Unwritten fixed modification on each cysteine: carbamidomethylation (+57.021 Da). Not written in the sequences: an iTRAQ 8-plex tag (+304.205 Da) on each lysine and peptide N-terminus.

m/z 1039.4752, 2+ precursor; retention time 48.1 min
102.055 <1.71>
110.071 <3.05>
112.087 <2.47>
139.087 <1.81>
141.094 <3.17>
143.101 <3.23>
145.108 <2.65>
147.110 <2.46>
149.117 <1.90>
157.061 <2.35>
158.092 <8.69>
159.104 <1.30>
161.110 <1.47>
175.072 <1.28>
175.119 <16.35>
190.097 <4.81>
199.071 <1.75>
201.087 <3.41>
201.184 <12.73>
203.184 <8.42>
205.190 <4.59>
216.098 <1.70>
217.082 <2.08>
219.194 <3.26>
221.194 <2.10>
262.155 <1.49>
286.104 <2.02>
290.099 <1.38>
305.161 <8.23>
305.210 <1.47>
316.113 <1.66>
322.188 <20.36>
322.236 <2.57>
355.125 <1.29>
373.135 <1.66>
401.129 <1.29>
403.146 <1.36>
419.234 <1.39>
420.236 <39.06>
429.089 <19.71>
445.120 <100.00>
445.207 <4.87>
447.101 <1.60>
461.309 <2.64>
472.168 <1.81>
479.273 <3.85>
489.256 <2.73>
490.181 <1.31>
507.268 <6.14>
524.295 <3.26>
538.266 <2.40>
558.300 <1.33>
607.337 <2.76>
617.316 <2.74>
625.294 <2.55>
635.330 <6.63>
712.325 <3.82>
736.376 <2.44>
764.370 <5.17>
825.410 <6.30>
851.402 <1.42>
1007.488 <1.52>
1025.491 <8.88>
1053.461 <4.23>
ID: DSQESSDAELSSSEFR (0.99)
PTMs: only the fixed ones | Molecular formula: C77[13C]7H132N23[15N]O37 | Calculated monoisotopic mass: 2076.9390 Da | Error: -1.5 ppm | Protein match: Chromosome alignment-maintaining phosphoprotein 1 (Champ1, A6IWF8) | Protein positions: 612-627 | Observed mass: 2076.936 Da
Ions assigned:
102.055 imm E
112.087 imm R-NH3
157.061 int. SS-H2O
158.092 y1-NH3
175.072 int. SS
175.119 y1
199.071 int. ES-H2O
201.087 int. AE
216.098 int. SQ
217.082 int. ES
290.099 int. SSD
305.161 y2-NH3
305.210 whole tag
316.113 int. DAE
322.188 y2
403.146 int. SDAE
420.236 b1
479.273 a2
489.256 b2-H2O
507.268 b2
538.266 y4
607.337 a3
617.316 b3-H2O
625.294 y5
635.330 b3
712.325 y6
736.376 a4
764.370 b4
825.410 y7
851.402 b5
1007.488 y9-H2O
1025.491 y9
1053.461 b7

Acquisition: The biological source of the sample is Rattus rattus. Enzyme: trypsin. Which instrument and fragmentation? LTQ Orbitrap Velos and HCD.